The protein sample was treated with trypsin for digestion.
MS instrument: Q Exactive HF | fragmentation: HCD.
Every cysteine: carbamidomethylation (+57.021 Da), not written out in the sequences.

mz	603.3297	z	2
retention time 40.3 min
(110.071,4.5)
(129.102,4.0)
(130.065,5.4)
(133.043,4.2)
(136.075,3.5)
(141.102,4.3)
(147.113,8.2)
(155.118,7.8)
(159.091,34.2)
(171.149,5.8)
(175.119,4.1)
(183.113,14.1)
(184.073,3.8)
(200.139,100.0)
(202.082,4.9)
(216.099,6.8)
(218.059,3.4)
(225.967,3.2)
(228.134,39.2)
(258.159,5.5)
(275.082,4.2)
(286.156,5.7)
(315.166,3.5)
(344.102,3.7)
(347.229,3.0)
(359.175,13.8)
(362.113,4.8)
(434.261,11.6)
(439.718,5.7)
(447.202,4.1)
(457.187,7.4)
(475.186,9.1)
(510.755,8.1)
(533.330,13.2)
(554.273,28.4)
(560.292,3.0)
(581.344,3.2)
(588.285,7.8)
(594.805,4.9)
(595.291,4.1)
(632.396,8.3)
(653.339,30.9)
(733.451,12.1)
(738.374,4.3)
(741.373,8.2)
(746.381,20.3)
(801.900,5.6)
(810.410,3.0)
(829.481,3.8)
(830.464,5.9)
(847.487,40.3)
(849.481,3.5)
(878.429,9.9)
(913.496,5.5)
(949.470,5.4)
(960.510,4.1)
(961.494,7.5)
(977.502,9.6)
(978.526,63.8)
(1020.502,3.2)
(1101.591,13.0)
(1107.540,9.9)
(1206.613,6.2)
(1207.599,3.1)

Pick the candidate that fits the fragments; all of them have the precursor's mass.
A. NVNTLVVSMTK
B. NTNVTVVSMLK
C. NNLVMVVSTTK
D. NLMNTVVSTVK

Select D (NLMNTVVSTVK).

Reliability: 0.99
Interpreted peaks:
200.139 a2
978.526 y9
847.487 y8
228.134 b2
359.175 b3
533.330 y5
733.451 y7
434.261 y4
632.396 y6
147.113 y1
961.494 y9-NH3
216.099 internal NT
830.464 y8-NH3
960.510 y9-H2O
129.102 y1-H2O
829.481 y8-H2O
315.166 internal NTV
347.229 y3